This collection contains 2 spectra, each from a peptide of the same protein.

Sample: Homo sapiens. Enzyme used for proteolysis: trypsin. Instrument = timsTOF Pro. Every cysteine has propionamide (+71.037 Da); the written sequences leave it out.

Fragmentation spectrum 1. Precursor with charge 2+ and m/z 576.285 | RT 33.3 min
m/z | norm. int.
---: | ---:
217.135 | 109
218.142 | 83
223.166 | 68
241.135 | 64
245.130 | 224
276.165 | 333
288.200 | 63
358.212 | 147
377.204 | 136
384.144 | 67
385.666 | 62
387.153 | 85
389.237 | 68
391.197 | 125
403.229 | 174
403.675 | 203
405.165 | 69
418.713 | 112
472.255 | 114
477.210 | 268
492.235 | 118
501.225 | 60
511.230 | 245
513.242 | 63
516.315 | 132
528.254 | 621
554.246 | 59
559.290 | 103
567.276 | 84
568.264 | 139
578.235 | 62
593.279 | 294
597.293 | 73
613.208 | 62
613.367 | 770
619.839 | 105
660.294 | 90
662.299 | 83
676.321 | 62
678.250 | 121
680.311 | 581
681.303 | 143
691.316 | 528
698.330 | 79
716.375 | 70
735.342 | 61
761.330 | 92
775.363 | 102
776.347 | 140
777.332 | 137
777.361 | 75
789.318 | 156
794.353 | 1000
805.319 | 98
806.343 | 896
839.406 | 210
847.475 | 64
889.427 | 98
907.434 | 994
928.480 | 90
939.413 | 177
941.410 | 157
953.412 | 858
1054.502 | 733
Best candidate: PFINSTDTEK (very high, 99%)
Fragment annotation: 377.204 (y3+), 492.235 (y4+), 593.279 (y5+), 680.311 (y6+), 794.353 (y7+), 907.434 (y8+), 1054.502 (y9+), 245.130 (b2+), 358.212 (b3+), 472.255 (b4+), 559.290 (b5+), 775.363 (b7+), 662.299 (y6-H2O+), 776.347 (y7-H2O+), 777.332 (y7-NH3+), 889.427 (y8-H2O+), 217.135 (a2+), 567.276 (p-H2O++), 405.165 (int STDT)

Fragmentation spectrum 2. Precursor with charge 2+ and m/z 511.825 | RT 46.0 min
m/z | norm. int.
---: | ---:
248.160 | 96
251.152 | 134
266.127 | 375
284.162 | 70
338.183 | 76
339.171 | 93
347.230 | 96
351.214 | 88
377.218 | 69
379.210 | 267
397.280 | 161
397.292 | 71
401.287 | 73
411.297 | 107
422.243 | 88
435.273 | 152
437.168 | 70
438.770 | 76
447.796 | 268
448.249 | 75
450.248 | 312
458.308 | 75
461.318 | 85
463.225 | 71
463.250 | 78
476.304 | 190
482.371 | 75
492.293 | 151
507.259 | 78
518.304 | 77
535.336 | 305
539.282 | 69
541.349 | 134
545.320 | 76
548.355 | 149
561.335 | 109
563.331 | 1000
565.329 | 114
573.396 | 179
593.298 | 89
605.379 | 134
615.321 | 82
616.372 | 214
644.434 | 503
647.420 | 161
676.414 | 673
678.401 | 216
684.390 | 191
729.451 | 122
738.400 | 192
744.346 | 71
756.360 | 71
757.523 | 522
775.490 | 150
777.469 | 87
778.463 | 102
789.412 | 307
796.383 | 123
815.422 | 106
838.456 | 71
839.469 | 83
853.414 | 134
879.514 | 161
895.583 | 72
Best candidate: AGHLALLVTK (very high, 99%)
Fragment annotation: 248.160 (y2+), 347.230 (y3+), 573.396 (y5+), 644.434 (y6+), 757.523 (y7+), 447.796 (y8++), 476.304 (y9++), 266.127 (b3+), 379.210 (b4+), 450.248 (b5+), 563.331 (b6+), 676.414 (b7+), 775.490 (b8+), 438.770 (b9++), 545.320 (b6-H2O+), 351.214 (a4+), 535.336 (a6+), 251.152 (int HL), 397.280 (int ALLV), 411.297 (int LALL), 435.273 (int HLAL)

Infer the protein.
Solute carrier family 12 member 5 (SLC12A5, Q9H2X9).

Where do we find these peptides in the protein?
PFINSTDTEK (50-59), AGHLALLVTK (823-832).

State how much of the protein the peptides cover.
20 of the 1139 residues, or 2%.